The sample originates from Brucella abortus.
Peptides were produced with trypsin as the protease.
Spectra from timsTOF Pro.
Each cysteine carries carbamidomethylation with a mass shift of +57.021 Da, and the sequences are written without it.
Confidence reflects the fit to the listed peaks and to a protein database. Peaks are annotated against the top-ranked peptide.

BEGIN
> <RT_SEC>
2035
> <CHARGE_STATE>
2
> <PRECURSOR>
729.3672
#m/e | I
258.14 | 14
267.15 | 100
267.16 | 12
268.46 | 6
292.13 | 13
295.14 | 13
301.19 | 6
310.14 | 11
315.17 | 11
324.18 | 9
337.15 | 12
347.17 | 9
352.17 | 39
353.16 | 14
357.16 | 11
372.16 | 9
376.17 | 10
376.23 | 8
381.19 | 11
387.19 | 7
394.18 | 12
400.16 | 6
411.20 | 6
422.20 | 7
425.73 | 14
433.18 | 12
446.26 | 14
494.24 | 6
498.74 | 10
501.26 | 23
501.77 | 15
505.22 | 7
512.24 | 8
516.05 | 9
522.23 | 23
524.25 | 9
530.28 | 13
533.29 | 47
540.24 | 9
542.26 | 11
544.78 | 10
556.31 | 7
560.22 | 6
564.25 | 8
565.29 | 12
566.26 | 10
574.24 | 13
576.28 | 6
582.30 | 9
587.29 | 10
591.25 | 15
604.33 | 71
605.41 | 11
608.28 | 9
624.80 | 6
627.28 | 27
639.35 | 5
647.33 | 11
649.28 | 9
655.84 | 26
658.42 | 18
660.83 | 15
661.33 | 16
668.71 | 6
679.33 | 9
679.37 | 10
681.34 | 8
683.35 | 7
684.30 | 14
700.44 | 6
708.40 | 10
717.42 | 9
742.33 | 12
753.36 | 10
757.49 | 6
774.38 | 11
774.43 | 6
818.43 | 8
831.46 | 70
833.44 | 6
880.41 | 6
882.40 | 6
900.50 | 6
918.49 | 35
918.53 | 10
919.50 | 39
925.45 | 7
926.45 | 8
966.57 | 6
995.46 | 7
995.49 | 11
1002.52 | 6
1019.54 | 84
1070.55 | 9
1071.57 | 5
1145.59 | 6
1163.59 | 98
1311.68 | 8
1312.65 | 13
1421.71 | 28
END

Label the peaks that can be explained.
446.26 (y4), 533.29 (y5), 604.33 (y6), 717.42 (y7), 774.43 (y8), 831.46 (y9), 918.49 (y10), 1019.54 (y11), 1163.59 (y13), 582.30 (y13^2+), 352.17 (b3), 540.24 (b5), 627.28 (b6), 684.30 (b7), 925.45 (b10), 258.14 (y2-H2O), 1002.52 (y11-NH3), 501.26 (y11-H2O^2+), 544.78 (y12-H2O^2+), 1145.59 (y13-H2O), 522.23 (b5-H2O), 267.15 (a2), 292.13 (internal FGS), 315.17 (internal SGGI), 387.19 (internal SAVE), 919.50 (y10 isotope), 926.45 (b10 isotope)

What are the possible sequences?
  FFGSTSGGIASAVEK [99%]